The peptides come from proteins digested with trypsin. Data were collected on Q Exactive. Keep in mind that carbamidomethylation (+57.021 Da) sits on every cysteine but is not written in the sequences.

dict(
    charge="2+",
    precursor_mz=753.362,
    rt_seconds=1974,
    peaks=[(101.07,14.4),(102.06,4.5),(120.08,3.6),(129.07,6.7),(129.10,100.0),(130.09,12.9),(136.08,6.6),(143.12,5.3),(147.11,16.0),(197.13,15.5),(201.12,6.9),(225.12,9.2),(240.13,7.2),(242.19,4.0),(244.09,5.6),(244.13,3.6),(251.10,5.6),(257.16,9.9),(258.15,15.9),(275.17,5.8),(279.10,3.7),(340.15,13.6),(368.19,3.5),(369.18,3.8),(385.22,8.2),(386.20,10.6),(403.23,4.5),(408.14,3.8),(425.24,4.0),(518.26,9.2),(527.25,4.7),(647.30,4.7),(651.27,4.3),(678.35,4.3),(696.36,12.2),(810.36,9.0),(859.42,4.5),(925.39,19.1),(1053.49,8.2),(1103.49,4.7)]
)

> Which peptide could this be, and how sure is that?
#1 (-17.03)-QIDLKDYEDQQK (confidence 99%)

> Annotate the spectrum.
129.10 (y1-H2O), 925.39 (y7), 147.11 (y1), 258.15 (y2-NH3), 197.13 (a2), 101.07 (Q immonium), 340.15 (b3), 130.09 (y1-NH3), 696.36 (b6), 386.20 (y3-NH3), 257.16 (y2-H2O), 225.12 (b2), 518.26 (y4), 810.36 (y6), 1053.49 (y8), 385.22 (y3-H2O), 136.08 (Y immonium), 275.17 (y2), 251.10 (internal DY-CO), 244.09 (internal DQ), 527.25 (y8++), 647.30 (y5), 1103.49 (b9), 859.42 (b7), 102.06 (E immonium), 403.23 (y3), 678.35 (b6-H2O), 242.19 (internal LK), 408.14 (internal DYE), 279.10 (internal DY), 244.13 (internal KD)

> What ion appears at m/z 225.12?
The peak at m/z 225.12 is b2: the first 2 residues (QI), charge 1+.